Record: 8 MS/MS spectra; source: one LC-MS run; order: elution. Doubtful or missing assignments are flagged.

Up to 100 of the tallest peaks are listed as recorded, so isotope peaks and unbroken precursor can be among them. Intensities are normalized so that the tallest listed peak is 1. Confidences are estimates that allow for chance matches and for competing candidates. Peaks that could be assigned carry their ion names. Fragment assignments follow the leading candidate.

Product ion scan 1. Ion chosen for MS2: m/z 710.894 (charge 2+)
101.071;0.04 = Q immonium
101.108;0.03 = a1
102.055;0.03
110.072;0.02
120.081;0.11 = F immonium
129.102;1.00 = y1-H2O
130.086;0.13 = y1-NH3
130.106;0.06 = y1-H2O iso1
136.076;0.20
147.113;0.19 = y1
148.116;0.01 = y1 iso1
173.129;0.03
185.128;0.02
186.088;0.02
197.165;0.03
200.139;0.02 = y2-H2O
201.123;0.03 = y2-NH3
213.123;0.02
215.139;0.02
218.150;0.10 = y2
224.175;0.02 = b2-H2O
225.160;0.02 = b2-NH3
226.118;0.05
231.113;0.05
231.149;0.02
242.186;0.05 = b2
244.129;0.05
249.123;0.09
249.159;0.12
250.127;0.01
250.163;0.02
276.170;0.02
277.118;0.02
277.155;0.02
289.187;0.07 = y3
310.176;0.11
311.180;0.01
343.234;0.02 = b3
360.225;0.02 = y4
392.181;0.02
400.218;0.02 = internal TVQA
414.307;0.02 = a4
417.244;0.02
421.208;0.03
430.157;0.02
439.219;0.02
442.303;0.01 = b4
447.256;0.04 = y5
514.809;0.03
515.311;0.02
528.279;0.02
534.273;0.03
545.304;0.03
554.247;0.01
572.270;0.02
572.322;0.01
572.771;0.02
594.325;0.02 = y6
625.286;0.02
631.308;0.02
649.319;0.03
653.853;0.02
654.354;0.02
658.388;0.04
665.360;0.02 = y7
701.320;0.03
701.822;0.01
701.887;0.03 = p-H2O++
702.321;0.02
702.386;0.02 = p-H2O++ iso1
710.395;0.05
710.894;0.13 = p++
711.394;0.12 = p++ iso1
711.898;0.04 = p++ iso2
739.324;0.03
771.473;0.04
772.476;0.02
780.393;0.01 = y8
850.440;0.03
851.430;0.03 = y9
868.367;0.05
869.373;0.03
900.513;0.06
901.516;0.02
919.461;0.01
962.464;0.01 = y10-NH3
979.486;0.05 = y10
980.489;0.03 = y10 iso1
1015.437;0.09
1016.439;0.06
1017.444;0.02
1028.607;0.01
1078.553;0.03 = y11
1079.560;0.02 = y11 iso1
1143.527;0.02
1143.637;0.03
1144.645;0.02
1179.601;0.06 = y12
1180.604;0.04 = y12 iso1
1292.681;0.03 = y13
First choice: KLTVQAN[Deamidated]AFSAAAK
Assignment confidence: 65%
Runners-up: KLTVQ[Deamidated]ANAFSAAAK, 30%
Too few site-determining ions to place the modification firmly.
Protein's organism: Roseburia intestinalis

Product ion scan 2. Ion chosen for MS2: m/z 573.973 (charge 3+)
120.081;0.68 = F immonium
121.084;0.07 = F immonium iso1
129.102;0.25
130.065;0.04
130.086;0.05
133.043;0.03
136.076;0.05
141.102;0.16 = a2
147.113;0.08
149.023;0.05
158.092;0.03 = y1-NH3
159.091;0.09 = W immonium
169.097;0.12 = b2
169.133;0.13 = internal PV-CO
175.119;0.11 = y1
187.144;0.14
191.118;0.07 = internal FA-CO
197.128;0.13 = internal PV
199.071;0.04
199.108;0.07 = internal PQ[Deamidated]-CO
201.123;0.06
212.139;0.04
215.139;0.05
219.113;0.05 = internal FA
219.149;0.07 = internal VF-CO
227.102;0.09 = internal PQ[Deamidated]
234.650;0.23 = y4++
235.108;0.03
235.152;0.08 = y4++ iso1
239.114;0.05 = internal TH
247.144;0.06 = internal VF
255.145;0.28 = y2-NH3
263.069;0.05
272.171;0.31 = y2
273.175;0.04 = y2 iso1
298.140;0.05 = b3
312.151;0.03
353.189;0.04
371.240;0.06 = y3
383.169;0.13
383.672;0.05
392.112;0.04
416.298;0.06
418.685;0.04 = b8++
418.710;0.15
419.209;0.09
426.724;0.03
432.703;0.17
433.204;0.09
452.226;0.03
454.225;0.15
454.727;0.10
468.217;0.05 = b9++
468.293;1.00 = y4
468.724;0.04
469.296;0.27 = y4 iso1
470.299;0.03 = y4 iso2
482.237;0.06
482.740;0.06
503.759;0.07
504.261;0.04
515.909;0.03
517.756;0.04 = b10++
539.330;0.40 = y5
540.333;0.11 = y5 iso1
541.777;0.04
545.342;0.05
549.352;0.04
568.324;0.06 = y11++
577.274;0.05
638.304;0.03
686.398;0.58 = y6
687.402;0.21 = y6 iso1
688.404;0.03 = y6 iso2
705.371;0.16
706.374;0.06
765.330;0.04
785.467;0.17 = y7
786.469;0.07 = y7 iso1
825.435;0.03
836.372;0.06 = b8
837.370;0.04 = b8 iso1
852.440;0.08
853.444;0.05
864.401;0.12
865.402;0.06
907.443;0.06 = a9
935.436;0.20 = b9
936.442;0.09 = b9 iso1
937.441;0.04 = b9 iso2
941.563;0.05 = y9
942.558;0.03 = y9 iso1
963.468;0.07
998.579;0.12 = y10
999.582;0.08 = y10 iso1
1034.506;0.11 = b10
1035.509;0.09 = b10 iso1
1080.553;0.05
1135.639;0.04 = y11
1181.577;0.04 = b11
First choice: APQ[Deamidated]WTHGGVVFAPVPR
Assignment confidence: 99%
Explained intensity: 68% | Bonds covered: 13 of 15 | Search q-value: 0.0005 | Protein's organism: Roseburia intestinalis | Order taken from the database: A1-P2, W4-T5

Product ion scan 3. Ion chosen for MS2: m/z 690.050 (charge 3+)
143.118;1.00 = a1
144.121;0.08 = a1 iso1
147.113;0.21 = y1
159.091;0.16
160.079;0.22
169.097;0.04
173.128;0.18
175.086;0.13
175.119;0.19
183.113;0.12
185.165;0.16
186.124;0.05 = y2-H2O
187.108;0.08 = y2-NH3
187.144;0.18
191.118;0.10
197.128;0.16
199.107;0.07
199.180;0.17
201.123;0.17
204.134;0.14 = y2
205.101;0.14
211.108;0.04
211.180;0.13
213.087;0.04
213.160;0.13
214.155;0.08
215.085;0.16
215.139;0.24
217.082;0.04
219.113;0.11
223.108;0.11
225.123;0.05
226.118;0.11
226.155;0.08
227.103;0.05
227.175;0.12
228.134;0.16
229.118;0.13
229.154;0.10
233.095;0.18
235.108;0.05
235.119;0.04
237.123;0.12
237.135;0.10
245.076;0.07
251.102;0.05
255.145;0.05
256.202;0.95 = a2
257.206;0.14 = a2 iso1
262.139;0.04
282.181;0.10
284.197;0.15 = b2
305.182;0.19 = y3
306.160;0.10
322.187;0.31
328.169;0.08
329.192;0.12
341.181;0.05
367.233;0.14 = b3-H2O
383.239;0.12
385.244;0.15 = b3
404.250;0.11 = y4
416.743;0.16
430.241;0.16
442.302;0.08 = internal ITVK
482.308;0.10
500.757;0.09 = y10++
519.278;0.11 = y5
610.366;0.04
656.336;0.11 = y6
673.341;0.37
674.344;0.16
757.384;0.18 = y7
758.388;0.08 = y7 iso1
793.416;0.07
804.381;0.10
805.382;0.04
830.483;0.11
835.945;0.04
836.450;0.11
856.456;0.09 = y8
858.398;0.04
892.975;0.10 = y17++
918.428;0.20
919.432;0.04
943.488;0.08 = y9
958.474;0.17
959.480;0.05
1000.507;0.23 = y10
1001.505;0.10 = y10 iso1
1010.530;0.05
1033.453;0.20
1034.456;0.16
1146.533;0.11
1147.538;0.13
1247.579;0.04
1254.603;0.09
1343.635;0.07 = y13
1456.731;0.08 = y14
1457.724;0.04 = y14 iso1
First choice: [Carbamidomethyl]-LITVKLDEVGSVTHDVTGK
Assignment confidence: 90%
Explained intensity: 36% | Bonds covered: 14 of 18 | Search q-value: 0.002 | Protein's organism: Roseburia intestinalis | Order taken from the database: L1-I2, V4-K5, D7-V9

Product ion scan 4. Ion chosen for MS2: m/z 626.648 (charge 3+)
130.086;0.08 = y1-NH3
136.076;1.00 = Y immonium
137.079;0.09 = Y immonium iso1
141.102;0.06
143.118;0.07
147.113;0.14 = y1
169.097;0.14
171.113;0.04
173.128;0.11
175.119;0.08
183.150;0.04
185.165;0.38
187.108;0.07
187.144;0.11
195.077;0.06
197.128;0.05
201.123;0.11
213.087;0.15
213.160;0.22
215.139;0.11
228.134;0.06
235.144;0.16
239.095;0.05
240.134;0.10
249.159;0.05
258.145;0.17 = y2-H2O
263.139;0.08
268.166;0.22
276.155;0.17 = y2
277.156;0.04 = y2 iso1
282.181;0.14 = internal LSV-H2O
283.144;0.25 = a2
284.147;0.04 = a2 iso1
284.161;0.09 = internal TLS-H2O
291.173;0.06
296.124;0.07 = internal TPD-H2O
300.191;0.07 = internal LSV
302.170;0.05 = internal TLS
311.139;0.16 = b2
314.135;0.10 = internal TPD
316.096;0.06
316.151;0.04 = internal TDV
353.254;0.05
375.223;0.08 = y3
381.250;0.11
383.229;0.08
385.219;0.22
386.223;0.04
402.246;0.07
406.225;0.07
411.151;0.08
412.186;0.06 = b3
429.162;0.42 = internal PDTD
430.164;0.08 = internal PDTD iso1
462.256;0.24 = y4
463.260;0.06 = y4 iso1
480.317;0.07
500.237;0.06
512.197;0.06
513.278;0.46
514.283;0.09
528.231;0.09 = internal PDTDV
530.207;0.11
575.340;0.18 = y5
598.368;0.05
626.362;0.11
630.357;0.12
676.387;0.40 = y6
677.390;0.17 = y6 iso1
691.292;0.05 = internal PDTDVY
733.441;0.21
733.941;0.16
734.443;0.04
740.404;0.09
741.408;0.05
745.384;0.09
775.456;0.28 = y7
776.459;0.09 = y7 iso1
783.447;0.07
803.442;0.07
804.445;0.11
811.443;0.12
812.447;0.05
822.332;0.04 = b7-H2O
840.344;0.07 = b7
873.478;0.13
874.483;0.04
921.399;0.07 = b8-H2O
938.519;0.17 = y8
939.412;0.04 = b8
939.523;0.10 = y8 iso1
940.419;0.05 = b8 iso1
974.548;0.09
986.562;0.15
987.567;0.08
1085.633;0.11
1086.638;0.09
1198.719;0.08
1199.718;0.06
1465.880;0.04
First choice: YFTPDTDVYVTLSVEK picked at isotope +1
Assignment confidence: 99%
Explained intensity: 46% | Bonds covered: 11 of 15 | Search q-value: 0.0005 | Protein's organism: Roseburia intestinalis | Order taken from the database: Y1-F2, P4-D7

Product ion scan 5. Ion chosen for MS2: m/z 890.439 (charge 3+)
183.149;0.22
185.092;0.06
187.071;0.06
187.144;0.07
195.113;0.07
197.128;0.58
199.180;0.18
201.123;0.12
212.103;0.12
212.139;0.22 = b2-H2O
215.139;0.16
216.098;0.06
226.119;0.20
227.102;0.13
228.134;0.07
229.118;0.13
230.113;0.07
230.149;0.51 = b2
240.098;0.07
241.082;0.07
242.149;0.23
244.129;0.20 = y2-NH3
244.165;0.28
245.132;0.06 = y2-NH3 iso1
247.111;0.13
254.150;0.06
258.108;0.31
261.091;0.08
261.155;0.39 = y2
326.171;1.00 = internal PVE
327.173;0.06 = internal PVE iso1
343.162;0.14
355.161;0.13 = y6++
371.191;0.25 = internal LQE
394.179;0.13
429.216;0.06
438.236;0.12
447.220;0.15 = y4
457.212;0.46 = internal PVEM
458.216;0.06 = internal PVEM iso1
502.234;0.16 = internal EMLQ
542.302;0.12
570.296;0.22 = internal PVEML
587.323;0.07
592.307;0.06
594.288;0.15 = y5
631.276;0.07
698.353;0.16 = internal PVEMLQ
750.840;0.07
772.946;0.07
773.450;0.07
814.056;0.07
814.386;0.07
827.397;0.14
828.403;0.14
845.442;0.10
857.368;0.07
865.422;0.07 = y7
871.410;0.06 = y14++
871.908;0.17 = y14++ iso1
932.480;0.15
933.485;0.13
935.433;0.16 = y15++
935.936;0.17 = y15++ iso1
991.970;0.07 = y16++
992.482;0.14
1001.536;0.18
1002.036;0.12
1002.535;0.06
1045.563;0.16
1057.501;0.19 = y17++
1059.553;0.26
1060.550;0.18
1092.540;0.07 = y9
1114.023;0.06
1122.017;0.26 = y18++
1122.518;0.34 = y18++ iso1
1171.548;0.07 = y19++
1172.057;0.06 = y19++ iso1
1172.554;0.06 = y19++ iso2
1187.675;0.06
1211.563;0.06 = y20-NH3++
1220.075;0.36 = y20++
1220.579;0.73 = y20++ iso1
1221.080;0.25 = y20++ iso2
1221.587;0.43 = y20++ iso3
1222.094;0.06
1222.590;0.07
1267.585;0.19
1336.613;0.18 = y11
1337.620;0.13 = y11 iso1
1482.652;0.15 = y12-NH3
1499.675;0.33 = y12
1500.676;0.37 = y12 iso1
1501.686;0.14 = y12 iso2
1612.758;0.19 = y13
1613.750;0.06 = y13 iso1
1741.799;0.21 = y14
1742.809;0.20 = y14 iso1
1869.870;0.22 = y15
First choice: TKPVEMLQEIYDENIRDFGENK picked at isotope +1
Assignment confidence: 99%
Explained intensity: 59% | Bonds covered: 16 of 21 | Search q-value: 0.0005 | Protein's organism: Roseburia intestinalis | Order taken from the database: T1-K2, D12-E13, N14-I15, G19-E20, N21-K22

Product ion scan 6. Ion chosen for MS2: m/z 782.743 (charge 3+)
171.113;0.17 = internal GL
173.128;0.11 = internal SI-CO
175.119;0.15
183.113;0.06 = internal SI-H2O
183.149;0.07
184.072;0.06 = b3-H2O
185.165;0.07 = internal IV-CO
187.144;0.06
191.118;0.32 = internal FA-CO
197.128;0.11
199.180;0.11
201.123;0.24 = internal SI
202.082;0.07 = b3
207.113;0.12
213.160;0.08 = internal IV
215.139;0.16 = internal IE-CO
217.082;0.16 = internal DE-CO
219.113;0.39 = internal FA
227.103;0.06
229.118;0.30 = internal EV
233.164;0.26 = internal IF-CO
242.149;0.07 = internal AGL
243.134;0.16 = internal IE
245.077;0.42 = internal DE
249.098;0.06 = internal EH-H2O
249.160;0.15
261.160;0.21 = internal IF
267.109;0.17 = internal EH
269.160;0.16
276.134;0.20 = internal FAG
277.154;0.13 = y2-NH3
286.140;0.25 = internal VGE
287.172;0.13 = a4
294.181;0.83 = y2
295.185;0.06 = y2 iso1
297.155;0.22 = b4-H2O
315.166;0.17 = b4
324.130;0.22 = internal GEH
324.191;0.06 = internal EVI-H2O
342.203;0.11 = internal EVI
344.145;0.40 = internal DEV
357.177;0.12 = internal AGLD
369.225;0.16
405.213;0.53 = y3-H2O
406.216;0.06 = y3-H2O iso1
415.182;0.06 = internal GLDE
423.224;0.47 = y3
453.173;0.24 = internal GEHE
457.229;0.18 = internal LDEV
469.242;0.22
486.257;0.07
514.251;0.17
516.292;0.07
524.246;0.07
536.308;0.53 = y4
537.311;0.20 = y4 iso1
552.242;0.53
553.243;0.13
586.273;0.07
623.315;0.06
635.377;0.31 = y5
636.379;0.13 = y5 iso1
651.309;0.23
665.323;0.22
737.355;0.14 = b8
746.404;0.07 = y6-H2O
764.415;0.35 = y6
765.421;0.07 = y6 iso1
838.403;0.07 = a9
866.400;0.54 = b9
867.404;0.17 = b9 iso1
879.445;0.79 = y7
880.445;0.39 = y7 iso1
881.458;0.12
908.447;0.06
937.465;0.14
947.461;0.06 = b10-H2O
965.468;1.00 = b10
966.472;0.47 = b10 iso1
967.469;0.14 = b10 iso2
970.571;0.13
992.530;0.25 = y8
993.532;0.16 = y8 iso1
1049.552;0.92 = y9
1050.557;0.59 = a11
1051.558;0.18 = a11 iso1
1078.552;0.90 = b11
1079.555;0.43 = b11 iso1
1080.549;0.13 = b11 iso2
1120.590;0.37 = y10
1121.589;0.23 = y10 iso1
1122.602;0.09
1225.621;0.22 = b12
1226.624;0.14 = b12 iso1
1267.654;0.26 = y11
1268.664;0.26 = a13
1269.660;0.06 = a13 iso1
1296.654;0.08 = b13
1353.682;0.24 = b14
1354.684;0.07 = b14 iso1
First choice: GGSIVGEHEVIFAGLDEVIEFK picked at isotope +1
Assignment confidence: 99%
Explained intensity: 84% | Bonds covered: 15 of 21 | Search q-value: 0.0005 | Protein's organism: Roseburia intestinalis | Order taken from the database: G1-S3, V5-H8, F21-K22

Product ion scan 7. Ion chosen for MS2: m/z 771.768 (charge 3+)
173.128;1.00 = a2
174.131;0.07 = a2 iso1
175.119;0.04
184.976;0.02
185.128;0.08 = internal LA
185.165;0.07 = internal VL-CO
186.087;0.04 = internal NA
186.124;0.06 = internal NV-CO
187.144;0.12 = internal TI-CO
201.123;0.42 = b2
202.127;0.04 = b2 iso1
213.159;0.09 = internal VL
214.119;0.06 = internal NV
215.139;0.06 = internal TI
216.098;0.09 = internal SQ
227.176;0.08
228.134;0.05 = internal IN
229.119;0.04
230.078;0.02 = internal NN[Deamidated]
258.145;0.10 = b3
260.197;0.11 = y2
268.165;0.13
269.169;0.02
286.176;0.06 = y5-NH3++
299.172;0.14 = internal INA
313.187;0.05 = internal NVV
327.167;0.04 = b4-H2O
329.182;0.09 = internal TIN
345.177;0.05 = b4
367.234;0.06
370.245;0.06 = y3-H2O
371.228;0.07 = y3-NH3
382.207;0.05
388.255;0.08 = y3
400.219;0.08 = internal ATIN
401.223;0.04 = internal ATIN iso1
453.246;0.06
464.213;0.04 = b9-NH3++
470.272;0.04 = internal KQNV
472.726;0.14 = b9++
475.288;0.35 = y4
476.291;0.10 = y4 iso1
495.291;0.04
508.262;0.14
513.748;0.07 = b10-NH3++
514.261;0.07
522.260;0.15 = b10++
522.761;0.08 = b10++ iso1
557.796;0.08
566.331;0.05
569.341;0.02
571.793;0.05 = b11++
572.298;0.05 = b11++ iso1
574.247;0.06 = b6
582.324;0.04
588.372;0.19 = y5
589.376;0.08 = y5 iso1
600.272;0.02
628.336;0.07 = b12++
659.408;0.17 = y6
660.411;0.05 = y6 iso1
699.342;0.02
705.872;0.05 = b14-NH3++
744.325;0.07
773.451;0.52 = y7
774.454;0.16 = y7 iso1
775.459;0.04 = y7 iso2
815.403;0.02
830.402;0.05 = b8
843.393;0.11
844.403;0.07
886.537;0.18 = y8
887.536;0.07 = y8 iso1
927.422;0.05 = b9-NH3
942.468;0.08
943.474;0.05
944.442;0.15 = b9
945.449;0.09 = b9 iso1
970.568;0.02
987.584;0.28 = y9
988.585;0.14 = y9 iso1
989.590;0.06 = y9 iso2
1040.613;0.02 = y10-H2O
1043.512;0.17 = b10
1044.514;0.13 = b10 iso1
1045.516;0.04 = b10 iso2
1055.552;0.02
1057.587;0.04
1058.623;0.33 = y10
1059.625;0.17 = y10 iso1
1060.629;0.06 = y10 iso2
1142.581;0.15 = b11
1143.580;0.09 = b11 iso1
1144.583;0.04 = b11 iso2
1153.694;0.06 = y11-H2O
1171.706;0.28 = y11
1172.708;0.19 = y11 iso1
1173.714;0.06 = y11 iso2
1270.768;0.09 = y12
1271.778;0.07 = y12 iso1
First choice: SLGSNN[Deamidated]KQNVVLATINALSQLK
Assignment confidence: 60%
Runners-up: SLGSN[Deamidated]NKQNVVLATINALSQLK, 35%
Too few site-determining ions to place the modification firmly.
Protein's organism: Roseburia intestinalis

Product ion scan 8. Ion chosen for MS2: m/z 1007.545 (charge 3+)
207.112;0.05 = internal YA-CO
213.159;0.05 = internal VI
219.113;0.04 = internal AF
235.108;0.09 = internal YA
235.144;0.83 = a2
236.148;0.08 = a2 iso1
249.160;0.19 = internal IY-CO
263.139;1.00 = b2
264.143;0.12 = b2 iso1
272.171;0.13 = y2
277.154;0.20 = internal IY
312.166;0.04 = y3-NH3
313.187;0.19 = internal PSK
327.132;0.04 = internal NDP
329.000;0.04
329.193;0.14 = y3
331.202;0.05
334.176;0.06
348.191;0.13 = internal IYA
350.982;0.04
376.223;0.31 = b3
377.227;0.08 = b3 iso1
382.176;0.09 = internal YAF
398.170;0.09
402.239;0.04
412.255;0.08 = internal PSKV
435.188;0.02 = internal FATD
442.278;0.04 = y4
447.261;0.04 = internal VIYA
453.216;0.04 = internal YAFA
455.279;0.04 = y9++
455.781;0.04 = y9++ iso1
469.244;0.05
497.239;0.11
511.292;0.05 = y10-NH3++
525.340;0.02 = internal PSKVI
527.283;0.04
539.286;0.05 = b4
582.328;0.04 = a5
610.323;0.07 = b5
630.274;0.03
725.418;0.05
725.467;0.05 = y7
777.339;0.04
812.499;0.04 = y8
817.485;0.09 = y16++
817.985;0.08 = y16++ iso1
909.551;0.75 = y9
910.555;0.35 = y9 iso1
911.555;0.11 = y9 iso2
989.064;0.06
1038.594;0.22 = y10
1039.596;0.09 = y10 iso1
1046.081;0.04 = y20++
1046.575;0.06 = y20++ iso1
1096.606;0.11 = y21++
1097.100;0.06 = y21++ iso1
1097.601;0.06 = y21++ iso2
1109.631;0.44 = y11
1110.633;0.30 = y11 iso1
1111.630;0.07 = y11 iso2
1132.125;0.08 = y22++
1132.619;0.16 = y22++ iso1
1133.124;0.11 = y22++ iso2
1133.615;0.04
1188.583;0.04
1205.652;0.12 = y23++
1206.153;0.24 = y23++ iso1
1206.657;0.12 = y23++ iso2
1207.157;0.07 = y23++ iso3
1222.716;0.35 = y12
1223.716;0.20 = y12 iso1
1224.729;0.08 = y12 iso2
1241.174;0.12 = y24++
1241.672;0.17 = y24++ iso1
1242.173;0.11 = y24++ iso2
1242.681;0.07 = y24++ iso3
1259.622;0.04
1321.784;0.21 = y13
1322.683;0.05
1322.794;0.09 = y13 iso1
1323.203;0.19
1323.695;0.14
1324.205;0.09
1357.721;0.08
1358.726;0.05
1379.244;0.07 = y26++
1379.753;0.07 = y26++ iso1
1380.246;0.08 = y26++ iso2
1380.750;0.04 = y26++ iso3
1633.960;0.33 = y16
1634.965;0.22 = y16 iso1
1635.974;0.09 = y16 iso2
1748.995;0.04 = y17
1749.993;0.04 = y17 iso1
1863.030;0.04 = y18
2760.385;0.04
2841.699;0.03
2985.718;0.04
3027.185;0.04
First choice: YVIYAFATDLNDPSKVIAEPSGLLIGPR picked at isotope +1
Assignment confidence: 99%
Explained intensity: 87% | Bonds covered: 20 of 27 | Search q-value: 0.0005 | Order taken from the database: Y1-V2, D9-L10, P13-K15, G22-L24, P27-R28

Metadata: Source organism: Roseburia intestinalis L1-82. Recorded for this sample: strain: L1-82; genome: PRJNA30005; medium: YCFA with 0.5% acetylated galactoglucomannan; time: mid-exponential phase. Digested with trypsin. These are HCD spectra acquired on Q Exactive.